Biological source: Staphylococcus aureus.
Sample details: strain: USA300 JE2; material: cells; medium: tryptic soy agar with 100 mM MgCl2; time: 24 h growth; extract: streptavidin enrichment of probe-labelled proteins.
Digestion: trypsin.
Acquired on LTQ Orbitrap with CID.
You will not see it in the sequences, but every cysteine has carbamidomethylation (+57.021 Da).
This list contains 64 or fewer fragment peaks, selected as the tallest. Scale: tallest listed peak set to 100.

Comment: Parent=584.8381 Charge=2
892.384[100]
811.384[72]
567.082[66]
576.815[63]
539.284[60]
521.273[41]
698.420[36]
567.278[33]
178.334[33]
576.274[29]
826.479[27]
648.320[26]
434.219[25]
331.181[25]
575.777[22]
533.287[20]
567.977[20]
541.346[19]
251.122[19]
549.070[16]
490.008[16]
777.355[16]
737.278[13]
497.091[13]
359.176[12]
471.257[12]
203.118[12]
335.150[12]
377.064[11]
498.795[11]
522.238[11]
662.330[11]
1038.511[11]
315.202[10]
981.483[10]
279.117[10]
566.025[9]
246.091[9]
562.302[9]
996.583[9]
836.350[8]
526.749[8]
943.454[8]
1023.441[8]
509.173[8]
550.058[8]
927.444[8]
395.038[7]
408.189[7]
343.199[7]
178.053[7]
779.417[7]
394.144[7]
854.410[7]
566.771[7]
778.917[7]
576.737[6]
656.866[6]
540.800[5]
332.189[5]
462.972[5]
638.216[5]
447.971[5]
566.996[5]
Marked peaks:
ion	m/z
a(4)	315.202
b(4)	343.199
b(5)	471.257
y(9) 2+	498.795
y(6)	698.420
y(7)	826.479
y(9)	996.583
Proposed sequence: TAGIQPVEVVR
ID confidence: weak